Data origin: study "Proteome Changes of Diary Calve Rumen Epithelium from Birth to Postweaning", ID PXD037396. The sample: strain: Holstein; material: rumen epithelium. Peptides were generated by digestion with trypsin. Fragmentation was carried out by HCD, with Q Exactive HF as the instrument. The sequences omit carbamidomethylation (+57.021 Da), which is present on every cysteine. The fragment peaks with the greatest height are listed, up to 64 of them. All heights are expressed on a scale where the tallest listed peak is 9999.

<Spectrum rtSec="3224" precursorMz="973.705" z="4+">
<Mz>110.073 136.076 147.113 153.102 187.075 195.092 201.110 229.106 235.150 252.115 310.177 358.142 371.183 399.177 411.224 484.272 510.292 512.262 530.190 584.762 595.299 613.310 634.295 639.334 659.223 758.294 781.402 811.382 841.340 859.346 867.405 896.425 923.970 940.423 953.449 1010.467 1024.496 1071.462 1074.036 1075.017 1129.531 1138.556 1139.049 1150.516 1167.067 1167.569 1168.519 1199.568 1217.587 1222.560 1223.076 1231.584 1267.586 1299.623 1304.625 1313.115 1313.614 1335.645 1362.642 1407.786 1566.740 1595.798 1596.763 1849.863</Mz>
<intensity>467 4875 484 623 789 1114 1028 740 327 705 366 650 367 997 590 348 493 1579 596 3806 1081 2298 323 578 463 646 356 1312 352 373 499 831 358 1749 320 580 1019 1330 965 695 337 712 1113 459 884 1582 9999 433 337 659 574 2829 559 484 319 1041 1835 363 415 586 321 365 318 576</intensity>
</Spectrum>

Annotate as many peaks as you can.
y1 +K = 147.113, y2 +Y = 310.177, y3 +T = 411.224, y4 +V = 510.292, y5 +E = 639.334, y7 +GD = 811.382, y8 +E = 940.423, y9 +M = 1071.462, y10 +P = 1168.519, y10++ = 584.762, y11 +V = 1267.586, y11++ = 634.295, b4 = 399.177, b5 +I = 512.262, b6 +T = 613.310, b8 +PA = 781.402, b9 +D = 896.425, b10 +G = 953.449, b11 +G = 1010.467, b13 +PD = 1222.560, b14 +I = 1335.645, b16 +FL = 1595.798, b20++ = 1024.496, b21++ +V = 1074.036, b22++ +E = 1138.556, b23++ +G = 1167.067, b24++ +E = 1231.584, b25++ +Y = 1313.115, b26++ +V = 1362.642, y10-H2O = 1150.516, b6-H2O = 595.299, a4 = 371.183, PME internal = 358.142, PMEGD internal = 530.190, imm(H) = 110.073, imm(Y) = 136.076, b22++ isotope = 1139.049, b23++ isotope = 1167.569, b25++ isotope = 1313.614

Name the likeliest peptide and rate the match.
GHGFITPADGGPDIFLHISDVEGEYVPMEGDEVTYK
How sure: 0.99
Not ruled out: none

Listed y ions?
y1, y2, y3, y4, y5, y7, y8, y9, y10 and y11.